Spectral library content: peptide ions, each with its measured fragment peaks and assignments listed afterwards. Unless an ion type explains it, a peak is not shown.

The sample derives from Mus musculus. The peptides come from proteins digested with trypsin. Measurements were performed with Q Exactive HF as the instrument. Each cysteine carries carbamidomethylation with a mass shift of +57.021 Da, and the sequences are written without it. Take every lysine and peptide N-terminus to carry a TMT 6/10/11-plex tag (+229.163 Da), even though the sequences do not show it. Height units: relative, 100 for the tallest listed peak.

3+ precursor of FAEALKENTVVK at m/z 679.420
    120.081  10% (imm F)
    230.171  100% (tag ion)
    349.244  7% (a1)
    376.276  48% (y1)
    377.240  13% (b1)
    448.277  7% (b2)
    475.345  11% (y2)
    549.325  3% (a3)
    559.855  3% (b6²⁺)
    574.414  6% (y3)
    577.319  14% (b3)
    624.375  3% (b7²⁺)
    638.407  3% (y7²⁺)
    648.357  12% (b4)
    675.463  5% (y4)
    681.397  7% (b8²⁺)
    730.469  3% (y9²⁺)
    731.919  7% (b9²⁺)
    761.442  7% (b5)
    781.455  3% (b10²⁺)
    789.503  6% (y5)
    830.506  3% (y11²⁺)
    831.003  3% (y11²⁺ iso1)
    918.547  5% (y6)
How sure: 0.99

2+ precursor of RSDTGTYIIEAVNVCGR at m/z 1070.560
    112.088  25% (imm R-NH3)
    133.043  15% (imm C(cam))
    136.076  17% (imm Y)
    158.093  24% (y1-NH3)
    175.119  48% (y1)
    186.124  11% (int(VN-CO))
    214.119  22% (int(VN))
    215.114  9% (y2-NH3)
    218.060  12% (int(CG))
    230.171  48% (tag ion)
    232.141  25% (y2)
    243.134  11% (int(IE))
    260.107  11% (int(VC))
    285.156  12% (int(AVN))
    314.171  9% (int(IEA))
    374.150  8% (int(NVC))
    375.145  44% (y3-NH3)
    386.272  38% (b1)
    392.172  21% (y3)
    445.309  9% (a2)
    473.304  11% (b2)
    474.211  7% (y4-NH3)
    491.241  14% (y4)
    553.789  8% (b8-NH3²⁺)
    562.302  47% (b8²⁺)
    571.305  53% (b3-NH3)
    588.257  22% (y5-NH3)
    588.332  100% (b3)
    605.285  18% (y5)
    618.844  28% (b9²⁺)
    683.366  69% (b10²⁺)
    704.353  13% (y6)
    718.885  45% (b11²⁺)
    729.375  8% (b5-NH3)
    768.418  9% (b12²⁺)
    775.389  65% (y7)
    825.442  12% (b13²⁺)
    830.423  23% (b6-NH3)
    847.451  7% (b6)
    904.434  19% (y8)
    982.517  16% (a7)
    992.497  8% (b7-H2O)
    993.489  41% (b7-NH3)
    1010.513  24% (b7)
    1017.517  24% (y9)
    1061.553  17% (prec-H2O²⁺)
    1062.047  78% (prec-NH3²⁺)
    1095.602  21% (a8)
    1106.570  25% (b8-NH3)
    1123.595  25% (b8)
    1130.601  14% (y10)
    1219.658  10% (b9-NH3)
    1236.685  9% (b9)
    1293.662  12% (y11)
    1337.731  14% (a10)
    1348.702  12% (b10-NH3)
    1365.724  24% (b10)
    1436.758  10% (b11)
    1451.734  14% (y13)
    1507.830  13% (a12)
    1535.820  8% (b12)
    1552.782  41% (y14)
    1553.784  45% (y14 iso1)
    1649.872  8% (b13)
    1650.869  9% (b13 iso1)
    1754.845  16% (y16)
How sure: 0.99

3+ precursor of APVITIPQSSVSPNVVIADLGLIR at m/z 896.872
    101.072  3% (imm Q)
    167.082  3% (int(SP-H2O))
    169.098  3% (int(SV-H2O))
    169.134  6% (int(PV-CO))
    175.119  19% (y1)
    184.108  4% (int(PN-CO))
    185.093  4% (int(SP))
    187.108  4% (int(SV))
    197.129  12% (int(PV))
    198.124  10% (int(PQ-CO))
    212.104  29% (int(PN))
    216.099  3% (int(QS))
    226.119  51% (int(PQ))
    230.171  29% (tag ion)
    271.177  5% (y2-NH3)
    273.213  12% (a1)
    284.197  6% (int(VIA))
    288.203  3% (y2)
    295.140  9% (int(PQS-H2O))
    299.135  5% (int(SPN))
    300.156  3% (int(IAD))
    301.208  42% (b1)
    310.213  4% (int(PVI))
    311.172  26% (int(PNV))
    313.151  21% (int(PQS))
    357.177  4% (int(ADLG))
    398.204  9% (int(VSPN))
    398.261  5% (b2)
    400.183  6% (int(PQSS))
    410.240  8% (int(PNVV))
    411.264  4% (int(PVIT))
    441.282  3% (y4-NH3)
    458.309  6% (y4)
    469.334  11% (a3)
    497.330  42% (b3)
    571.394  65% (y5)
    582.419  11% (a4)
    586.283  3% (int(PQSSVS))
    610.414  50% (b4)
    683.468  8% (a5)
    686.422  8% (y6)
    693.451  57% (b5-H2O)
    711.462  100% (b5)
    757.458  14% (y7)
    796.552  12% (a6)
    806.536  28% (b6-H2O)
    824.546  57% (b6)
    870.543  22% (y8)
    969.612  23% (y9)
    1068.680  6% (y10)
    1182.725  6% (y11)
    1279.776  32% (y12)
    1366.808  26% (y13)
    1465.880  5% (y14)
    1552.903  3% (y15)
    1639.940  3% (y16)
How sure: 0.99

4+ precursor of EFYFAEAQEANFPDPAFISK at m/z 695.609
    101.072  8% (imm Q)
    102.056  16% (imm E)
    120.081  93% (imm F)
    136.076  16% (imm Y)
    141.102  12% (int(PA-CO))
    169.097  17% (int(PA))
    173.092  4% (int(AE-CO))
    183.077  8% (int(AE-H2O))
    185.092  7% (int(PD-CO))
    186.087  6% (int(AN))
    200.103  8% (int(AQ))
    201.087  13% (int(AE))
    201.124  3% (int(IS))
    213.087  26% (int(PD))
    219.114  3% (int(FA))
    230.171  34% (tag ion)
    234.124  6% (int(NF-CO))
    240.098  2% (int(QE-H2O))
    258.109  6% (int(QE))
    262.120  3% (int(NF))
    284.125  5% (int(DPA))
    297.120  5% (int(EAN-H2O))
    310.140  6% (int(PDP))
    311.135  4% (int(EAQ-H2O))
    315.131  3% (int(EAN))
    316.166  10% (int(PAF))
    329.146  6% (int(EAQ))
    331.219  3% (a1)
    333.156  3% (int(ANF))
    359.213  13% (b1)
    360.155  5% (int(FPD))
    376.276  47% (y1)
    381.178  6% (int(PDPA))
    463.308  100% (y2)
    478.285  4% (a2)
    506.282  23% (b2)
    528.248  3% (int(PDPAF))
    576.393  41% (y3)
    641.351  9% (a3)
    651.332  2% (b3-H2O)
    669.346  53% (b3)
    723.463  23% (y4)
    788.420  10% (a4)
    794.502  6% (y5)
    816.415  49% (b4)
    859.456  3% (a5)
    887.452  37% (b5)
    891.551  13% (y6)
    988.498  6% (a6)
    1016.494  32% (b6)
    1087.532  14% (b7)
    1103.632  3% (y8)
    1215.588  5% (b8)
    1344.637  3% (b9)
How sure: 0.99